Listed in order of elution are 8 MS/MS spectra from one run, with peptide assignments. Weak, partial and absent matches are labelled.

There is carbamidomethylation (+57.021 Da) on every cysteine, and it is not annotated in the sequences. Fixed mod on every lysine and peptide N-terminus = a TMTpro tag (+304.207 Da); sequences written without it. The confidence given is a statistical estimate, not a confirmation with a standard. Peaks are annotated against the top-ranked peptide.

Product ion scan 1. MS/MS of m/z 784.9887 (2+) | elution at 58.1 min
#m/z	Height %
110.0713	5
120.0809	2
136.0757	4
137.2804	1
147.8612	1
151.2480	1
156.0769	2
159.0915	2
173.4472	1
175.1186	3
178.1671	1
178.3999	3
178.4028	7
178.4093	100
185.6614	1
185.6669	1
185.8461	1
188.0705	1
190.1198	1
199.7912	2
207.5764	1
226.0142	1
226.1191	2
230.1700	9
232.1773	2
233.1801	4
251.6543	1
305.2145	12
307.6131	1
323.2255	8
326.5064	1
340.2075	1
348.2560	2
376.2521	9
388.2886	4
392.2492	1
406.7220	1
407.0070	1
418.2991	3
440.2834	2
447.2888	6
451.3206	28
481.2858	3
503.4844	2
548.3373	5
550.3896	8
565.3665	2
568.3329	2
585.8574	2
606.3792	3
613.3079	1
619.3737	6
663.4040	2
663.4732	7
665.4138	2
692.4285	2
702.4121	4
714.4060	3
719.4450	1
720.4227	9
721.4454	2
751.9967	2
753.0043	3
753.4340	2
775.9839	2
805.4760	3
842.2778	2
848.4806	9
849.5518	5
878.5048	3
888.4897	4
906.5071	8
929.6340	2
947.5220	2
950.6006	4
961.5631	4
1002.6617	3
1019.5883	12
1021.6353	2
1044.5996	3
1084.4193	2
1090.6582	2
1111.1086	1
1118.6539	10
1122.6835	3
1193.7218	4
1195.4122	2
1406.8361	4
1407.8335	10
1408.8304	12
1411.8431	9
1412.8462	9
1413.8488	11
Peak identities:
451.3206  y1 +K
550.3896  y2 +V
663.4732  y3 +L
849.5518  y4 +W
950.6006  y5 +T
1021.6353  y6 +A
1122.6835  y7 +T
1193.7218  y8 +A
376.2521  b1 +A
447.2888  b2 +A
548.3373  b3 +T
619.3737  b4 +A
720.4227  b5 +T
906.5071  b6 +W
1019.5883  b7 +L
1118.6539  b8 +V
702.4121  b5-H2O
888.4897  b6-H2O
348.2560  a1
692.4285  a5
878.5048  a6
1090.6582  a8
775.9839  precursor-H2O++
159.0915  imm(W)
305.2145  cleaved tag
Suggested sequence: AATATWLVK (very strong)

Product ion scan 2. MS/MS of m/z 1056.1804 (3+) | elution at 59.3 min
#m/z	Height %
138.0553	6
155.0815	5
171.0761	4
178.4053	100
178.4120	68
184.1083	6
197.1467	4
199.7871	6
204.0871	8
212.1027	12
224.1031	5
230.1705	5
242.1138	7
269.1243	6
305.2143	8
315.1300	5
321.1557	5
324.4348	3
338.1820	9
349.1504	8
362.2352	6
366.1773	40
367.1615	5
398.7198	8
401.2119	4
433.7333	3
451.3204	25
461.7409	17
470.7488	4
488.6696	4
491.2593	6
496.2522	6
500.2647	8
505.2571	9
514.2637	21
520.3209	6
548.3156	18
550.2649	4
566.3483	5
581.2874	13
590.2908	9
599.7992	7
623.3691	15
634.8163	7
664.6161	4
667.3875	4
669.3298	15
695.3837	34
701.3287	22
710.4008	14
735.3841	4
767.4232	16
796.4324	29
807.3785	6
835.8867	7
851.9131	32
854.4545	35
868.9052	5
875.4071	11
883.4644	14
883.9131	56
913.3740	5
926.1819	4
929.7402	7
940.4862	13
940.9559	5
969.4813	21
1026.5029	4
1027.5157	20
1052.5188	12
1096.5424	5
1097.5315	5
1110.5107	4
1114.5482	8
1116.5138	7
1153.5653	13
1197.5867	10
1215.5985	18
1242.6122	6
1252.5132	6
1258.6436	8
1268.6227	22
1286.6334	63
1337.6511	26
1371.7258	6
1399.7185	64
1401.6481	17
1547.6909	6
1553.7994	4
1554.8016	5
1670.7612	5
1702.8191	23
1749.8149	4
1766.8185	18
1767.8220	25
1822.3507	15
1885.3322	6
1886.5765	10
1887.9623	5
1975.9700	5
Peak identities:
451.3204  y1 +K
566.3483  y2 +D
623.3691  y3 +G
710.4008  y4 +S
767.4232  y5 +G
854.4545  y6 +S
969.4813  y7 +D
1116.5138  y8 +M(+15.99)
1401.6481  y11 +PST
701.3287  y11++
1766.8185  y15
883.9131  y15++
1026.5029  y18++ +TAL
362.2352  b1 +G
548.3156  b2 +W
695.3837  b3 +F
796.4324  b4 +T
883.4644  b5 +S
940.4862  b6 +G
1027.5157  b7 +S
1114.5482  b8 +S
1215.5985  b9 +T
1286.6334  b10 +A
1399.7185  b11 +L
1553.7994  b13 +PG
1052.5188  y8-CH4SO
1153.5653  y9-CH4SO
1337.6511  y11-CH4SO
669.3298  y11-CH4SO++
1702.8191  y15-CH4SO
851.9131  y15-CH4SO++
875.4071  y15-NH3++
1096.5424  b8-H2O
1197.5867  b9-H2O
1268.6227  b10-H2O
520.3209  a2
667.3875  a3
1258.6436  a10
1371.7258  a11
155.0815  internal-PG
184.1083  internal-PN-CO
212.1027  internal-PN
269.1243  internal-GPN
366.1773  internal-PGPN
550.2649  internal-PGPNPS
305.2143  cleaved tag
1554.8016  b13 isotope
1767.8220  y15 isotope
Suggested sequence: GWFTSGSSTALPGPNPSTM(+15.99)DSGSGDK via the M+1 peak (strong)

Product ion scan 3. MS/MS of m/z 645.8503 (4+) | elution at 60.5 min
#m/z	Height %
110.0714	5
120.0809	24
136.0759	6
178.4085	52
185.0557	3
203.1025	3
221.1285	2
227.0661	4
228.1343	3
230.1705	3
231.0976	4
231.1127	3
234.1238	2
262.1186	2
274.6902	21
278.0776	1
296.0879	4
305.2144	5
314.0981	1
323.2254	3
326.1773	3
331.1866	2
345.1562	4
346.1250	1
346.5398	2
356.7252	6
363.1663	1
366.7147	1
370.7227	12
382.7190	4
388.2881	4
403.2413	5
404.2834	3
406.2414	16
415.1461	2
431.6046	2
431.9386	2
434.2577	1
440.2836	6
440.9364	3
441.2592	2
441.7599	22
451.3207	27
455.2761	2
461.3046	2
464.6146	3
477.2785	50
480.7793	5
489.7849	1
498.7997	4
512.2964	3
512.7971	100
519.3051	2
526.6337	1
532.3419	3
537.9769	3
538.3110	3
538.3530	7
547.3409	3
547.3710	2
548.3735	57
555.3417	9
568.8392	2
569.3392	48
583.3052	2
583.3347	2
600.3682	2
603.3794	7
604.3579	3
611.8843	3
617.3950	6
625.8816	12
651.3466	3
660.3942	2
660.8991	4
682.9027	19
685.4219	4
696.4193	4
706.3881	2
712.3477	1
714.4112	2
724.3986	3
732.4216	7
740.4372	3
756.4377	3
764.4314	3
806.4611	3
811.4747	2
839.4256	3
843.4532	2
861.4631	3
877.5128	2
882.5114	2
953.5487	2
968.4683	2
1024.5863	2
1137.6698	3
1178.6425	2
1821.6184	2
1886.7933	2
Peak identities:
451.3207  y1 +K
724.3986  y3 +CP(+15.99)
839.4256  y4 +D
968.4683  y5 +E
404.2834  b1 +V
532.3419  b2 +Q
603.3794  b3 +A
740.4372  b4 +H
370.7227  b4++
811.4747  b5 +A
406.2414  b5++
882.5114  b6 +A
441.7599  b6++
953.5487  b7 +A
477.2785  b7++
1024.5863  b8 +A
512.7971  b8++
1137.6698  b9 +L
569.3392  b9++
625.8816  b10++ +I
682.9027  b11++ +N
756.4377  b12++ +F
547.3409  y2-NH3
706.3881  y3-H2O
203.1025  internal-TE-CO
228.1343  internal-IN
231.0976  internal-TE
234.1238  internal-NF-CO
262.1186  internal-NF
345.1562  internal-NFT-H2O
346.1250  internal-TED
363.1663  internal-NFT
110.0714  imm(H)
120.0809  imm(F)
305.2144  cleaved tag
Suggested sequence: VQAHAAAALINFTEDCP(+15.99)K (weak)

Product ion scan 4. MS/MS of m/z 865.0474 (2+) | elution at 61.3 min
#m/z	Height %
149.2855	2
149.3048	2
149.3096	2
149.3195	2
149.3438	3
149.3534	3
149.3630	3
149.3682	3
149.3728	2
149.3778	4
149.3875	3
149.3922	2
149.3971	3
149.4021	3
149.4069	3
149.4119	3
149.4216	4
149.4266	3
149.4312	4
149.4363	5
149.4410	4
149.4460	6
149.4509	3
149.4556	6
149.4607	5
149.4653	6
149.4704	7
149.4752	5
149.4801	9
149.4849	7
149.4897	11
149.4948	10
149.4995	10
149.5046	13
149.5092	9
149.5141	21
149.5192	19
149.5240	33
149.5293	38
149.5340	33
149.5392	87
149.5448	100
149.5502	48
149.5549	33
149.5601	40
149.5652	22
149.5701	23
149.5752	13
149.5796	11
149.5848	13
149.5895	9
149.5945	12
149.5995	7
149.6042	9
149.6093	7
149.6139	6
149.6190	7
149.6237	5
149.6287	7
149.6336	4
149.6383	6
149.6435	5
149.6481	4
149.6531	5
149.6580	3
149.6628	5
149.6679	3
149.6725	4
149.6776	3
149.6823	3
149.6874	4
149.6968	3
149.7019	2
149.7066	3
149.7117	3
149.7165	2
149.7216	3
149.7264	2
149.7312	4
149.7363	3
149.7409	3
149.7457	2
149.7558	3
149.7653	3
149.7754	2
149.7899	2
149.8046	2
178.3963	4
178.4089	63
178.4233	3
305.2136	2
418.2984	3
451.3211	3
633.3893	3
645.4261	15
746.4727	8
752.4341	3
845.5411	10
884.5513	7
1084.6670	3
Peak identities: no ion series assigned
Suggested sequence: unassigned

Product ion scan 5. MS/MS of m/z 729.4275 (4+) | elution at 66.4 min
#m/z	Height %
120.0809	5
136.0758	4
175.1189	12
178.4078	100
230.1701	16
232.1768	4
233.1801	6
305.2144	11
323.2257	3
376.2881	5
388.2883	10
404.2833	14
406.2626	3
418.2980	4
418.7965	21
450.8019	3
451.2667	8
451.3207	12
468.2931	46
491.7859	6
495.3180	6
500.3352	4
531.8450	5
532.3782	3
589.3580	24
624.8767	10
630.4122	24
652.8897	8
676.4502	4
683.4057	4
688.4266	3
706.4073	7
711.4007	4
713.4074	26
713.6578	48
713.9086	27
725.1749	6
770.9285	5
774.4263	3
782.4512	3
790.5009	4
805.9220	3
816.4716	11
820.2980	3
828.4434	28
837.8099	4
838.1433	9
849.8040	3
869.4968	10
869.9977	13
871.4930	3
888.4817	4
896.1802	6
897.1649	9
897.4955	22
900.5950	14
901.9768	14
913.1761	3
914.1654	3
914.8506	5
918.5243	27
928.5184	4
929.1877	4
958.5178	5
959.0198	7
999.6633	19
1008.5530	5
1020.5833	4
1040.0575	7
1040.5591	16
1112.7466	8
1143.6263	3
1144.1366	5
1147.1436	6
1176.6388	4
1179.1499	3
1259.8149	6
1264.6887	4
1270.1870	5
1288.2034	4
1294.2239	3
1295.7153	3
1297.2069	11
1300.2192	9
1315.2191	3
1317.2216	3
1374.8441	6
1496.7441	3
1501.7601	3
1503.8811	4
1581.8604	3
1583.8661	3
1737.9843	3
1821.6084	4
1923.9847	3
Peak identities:
175.1189  y1 +R
468.2931  y4 +PPV
900.5950  y5 +K
450.8019  y5++
999.6633  y6 +V
500.3352  y6++
1112.7466  y7 +I
1259.8149  y8 +F
630.4122  y8++
1374.8441  y9 +D
1503.8811  y10 +E
1737.9843  y12 +AY
869.4968  y12++
1040.0575  y15++ +PED
837.8099  y16+++ +K
404.2833  b1 +V
418.7965  b2++ +K
531.8450  b4++ +PE
589.3580  b5++ +D
624.8767  b6++ +A
706.4073  b7++ +Y
770.9285  b8++ +E
828.4434  b9++ +D
901.9768  b10++ +F
958.5178  b11++ +I
816.4716  b13+++ +VK
451.2667  y4-NH3
376.2881  a1
725.1749  precursor-NH3++++
774.4263  internal-KPED
120.0809  imm(F)
136.0758  imm(Y)
305.2144  cleaved tag
838.1433  y16+++ isotope
869.9977  y12++ isotope
959.0198  b11++ isotope
1040.5591  y15++ isotope
Suggested sequence: VKPEDAYEDFIVKPPVR (very strong)

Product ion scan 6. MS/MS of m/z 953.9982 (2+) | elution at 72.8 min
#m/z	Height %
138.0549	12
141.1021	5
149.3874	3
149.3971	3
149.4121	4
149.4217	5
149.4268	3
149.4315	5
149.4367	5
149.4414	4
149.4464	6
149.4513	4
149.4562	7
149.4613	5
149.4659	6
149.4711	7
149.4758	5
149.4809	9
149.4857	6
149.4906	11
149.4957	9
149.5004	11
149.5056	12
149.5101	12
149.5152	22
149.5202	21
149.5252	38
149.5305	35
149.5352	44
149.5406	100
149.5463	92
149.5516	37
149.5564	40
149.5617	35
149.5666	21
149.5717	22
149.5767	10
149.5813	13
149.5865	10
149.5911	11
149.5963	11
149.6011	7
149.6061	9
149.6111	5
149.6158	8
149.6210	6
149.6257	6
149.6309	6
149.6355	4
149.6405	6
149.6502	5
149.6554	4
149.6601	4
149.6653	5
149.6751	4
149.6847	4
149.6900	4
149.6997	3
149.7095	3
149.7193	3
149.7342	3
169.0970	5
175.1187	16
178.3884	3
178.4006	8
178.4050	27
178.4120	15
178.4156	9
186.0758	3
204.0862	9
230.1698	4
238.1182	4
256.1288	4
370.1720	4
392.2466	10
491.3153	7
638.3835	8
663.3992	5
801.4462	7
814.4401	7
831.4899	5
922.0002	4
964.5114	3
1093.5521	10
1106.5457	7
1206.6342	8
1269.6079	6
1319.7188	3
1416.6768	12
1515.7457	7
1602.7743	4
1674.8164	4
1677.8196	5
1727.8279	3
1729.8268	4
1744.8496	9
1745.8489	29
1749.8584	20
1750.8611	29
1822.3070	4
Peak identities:
175.1187  y1 +R
814.4401  y7
1106.5457  y9 +YE
1269.6079  y10 +Y
1416.6768  y11 +F
1515.7457  y12 +V
392.2466  b1 +S
491.3153  b2 +V
638.3835  b3 +F
801.4462  b4 +Y
964.5114  b5 +Y
1093.5521  b6 +E
1206.6342  b7 +I
1319.7188  b8 +L
370.1720  y3-NH3
Suggested sequence: SVFYYEILNSPDR (strong)

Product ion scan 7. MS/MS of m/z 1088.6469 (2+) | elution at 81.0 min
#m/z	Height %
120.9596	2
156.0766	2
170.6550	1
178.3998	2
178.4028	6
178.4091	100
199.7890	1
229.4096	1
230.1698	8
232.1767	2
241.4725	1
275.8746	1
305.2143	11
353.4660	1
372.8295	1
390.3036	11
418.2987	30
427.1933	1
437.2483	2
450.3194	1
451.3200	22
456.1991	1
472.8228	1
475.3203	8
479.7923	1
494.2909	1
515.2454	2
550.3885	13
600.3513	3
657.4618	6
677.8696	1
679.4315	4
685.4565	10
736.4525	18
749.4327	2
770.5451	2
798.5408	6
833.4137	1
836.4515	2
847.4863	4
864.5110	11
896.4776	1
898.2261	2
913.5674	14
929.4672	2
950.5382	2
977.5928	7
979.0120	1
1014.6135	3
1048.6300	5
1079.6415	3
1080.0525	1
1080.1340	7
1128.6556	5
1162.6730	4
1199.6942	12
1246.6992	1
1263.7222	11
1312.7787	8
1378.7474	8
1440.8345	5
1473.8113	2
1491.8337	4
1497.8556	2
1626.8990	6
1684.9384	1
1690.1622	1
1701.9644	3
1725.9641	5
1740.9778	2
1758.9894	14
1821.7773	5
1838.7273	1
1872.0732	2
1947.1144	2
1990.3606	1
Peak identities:
451.3200  y1 +K
550.3885  y2 +V
679.4315  y3 +E
736.4525  y4 +G
864.5110  y5 +Q
977.5928  y6 +L
1048.6300  y7 +A
1162.6730  y8 +N
1263.7222  y9 +T
1378.7474  y10 +D
1491.8337  y11 +L
1701.9644  y13 +PI
1758.9894  y14 +G
418.2987  b1 +I
475.3203  b2 +G
685.4565  b4 +PI
798.5408  b5 +L
913.5674  b6 +D
1014.6135  b7 +T
1128.6556  b8 +N
1199.6942  b9 +A
1312.7787  b10 +L
1440.8345  b11 +Q
1497.8556  b12 +G
1626.8990  b13 +E
1725.9641  b14 +V
847.4863  y5-NH3
1246.6992  y9-NH3
1473.8113  y11-H2O
1684.9384  y13-NH3
1740.9778  y14-H2O
390.3036  a1
657.4618  a4
770.5451  a5
1079.6415  precursor-H2O++
1080.1340  precursor-NH3++
305.2143  cleaved tag
Suggested sequence: IGPILDTNALQGEVK (very strong)

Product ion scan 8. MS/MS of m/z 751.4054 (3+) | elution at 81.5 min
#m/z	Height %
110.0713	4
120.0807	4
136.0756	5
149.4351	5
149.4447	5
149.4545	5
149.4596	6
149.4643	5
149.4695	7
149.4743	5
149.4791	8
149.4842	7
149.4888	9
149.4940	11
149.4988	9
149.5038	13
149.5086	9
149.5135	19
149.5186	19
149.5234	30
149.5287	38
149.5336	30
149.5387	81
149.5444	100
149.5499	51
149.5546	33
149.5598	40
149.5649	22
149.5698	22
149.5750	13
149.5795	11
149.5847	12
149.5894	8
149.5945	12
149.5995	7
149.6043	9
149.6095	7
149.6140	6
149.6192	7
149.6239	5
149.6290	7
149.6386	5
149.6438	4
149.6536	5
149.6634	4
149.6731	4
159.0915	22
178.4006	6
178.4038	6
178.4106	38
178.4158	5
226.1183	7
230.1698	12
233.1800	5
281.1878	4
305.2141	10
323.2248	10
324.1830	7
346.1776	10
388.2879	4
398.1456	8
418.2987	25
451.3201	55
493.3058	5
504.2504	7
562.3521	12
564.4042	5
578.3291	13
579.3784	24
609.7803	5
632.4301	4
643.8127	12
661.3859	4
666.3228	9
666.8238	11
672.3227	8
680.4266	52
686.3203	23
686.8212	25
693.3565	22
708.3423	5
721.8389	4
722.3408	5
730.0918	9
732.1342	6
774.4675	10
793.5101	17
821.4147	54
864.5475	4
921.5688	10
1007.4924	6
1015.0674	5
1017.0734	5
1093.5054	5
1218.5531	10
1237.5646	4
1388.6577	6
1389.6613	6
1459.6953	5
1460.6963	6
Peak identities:
451.3201  y1 +K
579.3784  y2 +Q
680.4266  y3 +T
793.5101  y4 +L
864.5475  y5 +A
921.5688  y6 +G
418.2987  b1 +I
578.3291  b2 +C
693.3565  b3 +D
821.4147  b4 +Q
1007.4924  b5 +W
1218.5531  b7 +D(-18.01)N
1388.6577  b9 +LG
1459.6953  b10 +A
562.3521  y2-NH3
398.1456  internal-WD(-18.01)N
159.0915  imm(W)
305.2141  cleaved tag
1389.6613  b9 isotope
1460.6963  b10 isotope
Suggested sequence: ICDQWD(-18.01)NLGALTQK (strong)

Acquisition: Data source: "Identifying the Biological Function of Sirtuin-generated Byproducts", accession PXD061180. Taxon: Homo sapiens. The protease here was trypsin. Mass spectrometer: Orbitrap Fusion Lumos. Fragmentation method: HCD.